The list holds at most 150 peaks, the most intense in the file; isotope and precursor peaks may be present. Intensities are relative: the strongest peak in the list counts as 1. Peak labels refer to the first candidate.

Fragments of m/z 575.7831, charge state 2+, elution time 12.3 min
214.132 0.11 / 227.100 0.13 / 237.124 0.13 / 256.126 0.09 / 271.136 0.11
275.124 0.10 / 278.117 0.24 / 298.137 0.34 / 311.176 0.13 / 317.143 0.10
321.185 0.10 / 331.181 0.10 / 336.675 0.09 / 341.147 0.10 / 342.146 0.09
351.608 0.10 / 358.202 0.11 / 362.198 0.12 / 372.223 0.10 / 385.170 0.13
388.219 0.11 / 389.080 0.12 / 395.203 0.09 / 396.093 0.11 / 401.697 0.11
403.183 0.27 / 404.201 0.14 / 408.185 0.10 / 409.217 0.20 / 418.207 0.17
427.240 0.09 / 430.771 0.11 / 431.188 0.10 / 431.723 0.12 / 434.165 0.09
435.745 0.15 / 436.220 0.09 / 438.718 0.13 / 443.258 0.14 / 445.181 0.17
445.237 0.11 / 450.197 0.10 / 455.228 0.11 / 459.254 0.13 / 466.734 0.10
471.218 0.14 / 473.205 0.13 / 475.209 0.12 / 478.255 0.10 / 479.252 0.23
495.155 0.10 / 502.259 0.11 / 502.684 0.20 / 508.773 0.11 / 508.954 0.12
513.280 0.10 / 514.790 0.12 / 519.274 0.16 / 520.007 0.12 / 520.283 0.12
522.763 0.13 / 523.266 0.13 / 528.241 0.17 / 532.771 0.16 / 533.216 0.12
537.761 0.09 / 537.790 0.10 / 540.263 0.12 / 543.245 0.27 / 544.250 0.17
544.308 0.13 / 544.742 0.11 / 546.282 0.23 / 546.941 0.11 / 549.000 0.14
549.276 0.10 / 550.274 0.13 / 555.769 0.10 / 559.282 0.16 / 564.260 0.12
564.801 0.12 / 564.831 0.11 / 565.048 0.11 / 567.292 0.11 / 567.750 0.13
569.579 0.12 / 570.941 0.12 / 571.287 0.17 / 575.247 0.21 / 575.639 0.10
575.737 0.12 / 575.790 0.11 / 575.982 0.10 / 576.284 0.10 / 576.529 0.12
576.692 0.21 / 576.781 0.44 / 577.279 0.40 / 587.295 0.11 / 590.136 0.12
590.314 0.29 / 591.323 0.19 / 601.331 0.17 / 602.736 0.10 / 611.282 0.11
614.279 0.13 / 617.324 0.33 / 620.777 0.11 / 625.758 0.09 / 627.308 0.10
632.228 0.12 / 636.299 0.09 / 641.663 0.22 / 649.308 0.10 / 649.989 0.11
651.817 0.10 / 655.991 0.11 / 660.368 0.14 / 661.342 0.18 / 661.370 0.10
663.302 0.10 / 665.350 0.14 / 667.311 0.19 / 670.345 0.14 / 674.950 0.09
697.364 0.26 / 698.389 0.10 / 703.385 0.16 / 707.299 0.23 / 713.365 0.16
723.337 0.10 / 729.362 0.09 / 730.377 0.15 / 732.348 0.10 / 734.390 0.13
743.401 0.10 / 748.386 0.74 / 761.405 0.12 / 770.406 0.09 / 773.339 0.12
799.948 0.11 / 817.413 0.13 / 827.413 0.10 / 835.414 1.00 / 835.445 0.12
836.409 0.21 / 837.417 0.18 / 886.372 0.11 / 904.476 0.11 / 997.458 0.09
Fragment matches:
b3-H2O 298.137
internal SSAA 317.143
y7 2+ 331.181
internal AAKT 372.223
b4-H2O 385.170
b4 403.183
y9 2+ 418.207
b10 2+ 466.734
b11 2+ 502.259
y5 519.274
b6-H2O 543.245
b6-H2O iso1 544.250
y6 590.314
b7-H2O 614.279
y7 661.342
y8-H2O 730.377
y8 748.386
y9-H2O 817.413
y9 835.414
y9 iso1 836.409
y9 iso2 837.417
Putative peptide: DTVSSAAKTAAE, near certain, 99%
Modifications: none; Elemental formula: C46H79N13O21; Monoisotopic mass: 1149.5513 Da; Bond coverage: 7 of 11; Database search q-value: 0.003; Protein match: Seed biotin-containing protein SBP65 (LOC101504303, A0A1S2XET4); Peptide ends: one end was not made by the enzyme

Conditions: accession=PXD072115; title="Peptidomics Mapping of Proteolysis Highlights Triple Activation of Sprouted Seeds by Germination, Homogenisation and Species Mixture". The study examines how germination, homogenisation of sprouts and co-incubation of homogenates from different species enhance proteolysis of seed proteins. Peptides released from chickpea, lentil, mung bean and broccoli were profiled in soaked seeds, sprouted seeds, and homogenised sprouts incubated alone or mixed with other species. The experiment used timsTOF Pro as its mass spectrometer.